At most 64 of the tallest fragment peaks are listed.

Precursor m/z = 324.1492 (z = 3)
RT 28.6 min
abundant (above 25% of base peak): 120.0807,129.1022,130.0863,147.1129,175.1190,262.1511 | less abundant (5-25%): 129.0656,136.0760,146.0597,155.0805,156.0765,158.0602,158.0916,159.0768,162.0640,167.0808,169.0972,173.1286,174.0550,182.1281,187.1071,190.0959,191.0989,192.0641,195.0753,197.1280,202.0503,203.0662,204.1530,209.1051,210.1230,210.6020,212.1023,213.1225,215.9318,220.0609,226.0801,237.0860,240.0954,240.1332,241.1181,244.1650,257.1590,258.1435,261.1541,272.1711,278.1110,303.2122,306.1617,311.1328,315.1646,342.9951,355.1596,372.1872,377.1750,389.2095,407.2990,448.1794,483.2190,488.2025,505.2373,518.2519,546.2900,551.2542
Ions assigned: y1 +R = 175.1190; y2 +S = 262.1511; y3 +D = 377.1750; y4 +Q = 505.2373; y1-NH3 = 158.0916; y4-NH3 = 488.2025; b2-H2O = 240.0954; b3-H2O = 311.1328
Assignment: QEAHQDSR [95%]
Chemical formula: C37H59N15O16; Mass error: -0.7 ppm; Cleavages seen: 4 of 7; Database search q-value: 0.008; From protein: Uncharacterized protein (NFIA_011830, A1D251); Location: 188-195; Measured neutral mass: 969.426 Da

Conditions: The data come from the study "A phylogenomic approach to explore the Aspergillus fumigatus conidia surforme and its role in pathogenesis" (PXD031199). Conditions of this sample: material: conidial surface peptides (trypsin shaving); medium: potato dextrose agar. The proteins had been digested by trypsin. Mass spectrometer used: Q Exactive HF.